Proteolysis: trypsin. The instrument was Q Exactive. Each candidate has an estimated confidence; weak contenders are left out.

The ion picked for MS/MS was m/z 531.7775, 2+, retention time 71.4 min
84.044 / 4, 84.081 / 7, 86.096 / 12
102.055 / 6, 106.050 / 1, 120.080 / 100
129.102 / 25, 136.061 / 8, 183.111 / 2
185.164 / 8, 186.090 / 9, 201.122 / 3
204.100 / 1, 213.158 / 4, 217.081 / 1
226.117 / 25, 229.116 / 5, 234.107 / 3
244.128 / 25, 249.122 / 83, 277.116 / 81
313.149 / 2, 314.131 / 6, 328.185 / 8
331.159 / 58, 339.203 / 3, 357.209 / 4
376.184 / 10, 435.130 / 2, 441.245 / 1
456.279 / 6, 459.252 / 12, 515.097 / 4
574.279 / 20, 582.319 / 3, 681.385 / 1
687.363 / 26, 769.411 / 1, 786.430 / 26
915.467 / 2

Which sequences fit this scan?
FEVLDKPQS (confidence 0.99)

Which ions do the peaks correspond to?
imm. E-H2O at 84.044, imm. K-NH3 at 84.081, imm. L/I at 86.096, imm. E at 102.055, y1 at 106.050, imm. F at 120.080, int(VL-CO) at 185.164, int(EV-CO) at 201.122, int(VL) at 213.158, y2-NH3 at 217.081, int(PQ) at 226.117, int(EV) at 229.116, y2 at 234.107, int(DK) at 244.128, a2 at 249.122, b2 at 277.116, y3-H2O at 313.149, y3-NH3 at 314.131, int(VLD) at 328.185, y3 at 331.159, int(LDK) at 357.209, b3 at 376.184, y4-H2O at 441.245, int(VLDK) at 456.279, y4 at 459.252, y5 at 574.279, y6 at 687.363, y7-NH3 at 769.411, y7 at 786.430, y8 at 915.467

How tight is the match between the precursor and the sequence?
Computed m/z 531.7769, giving +1.1 ppm error.

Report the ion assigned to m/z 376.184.
m/z 376.184 is due to b3, that is, the first 3 residues (FEV), charge 1+.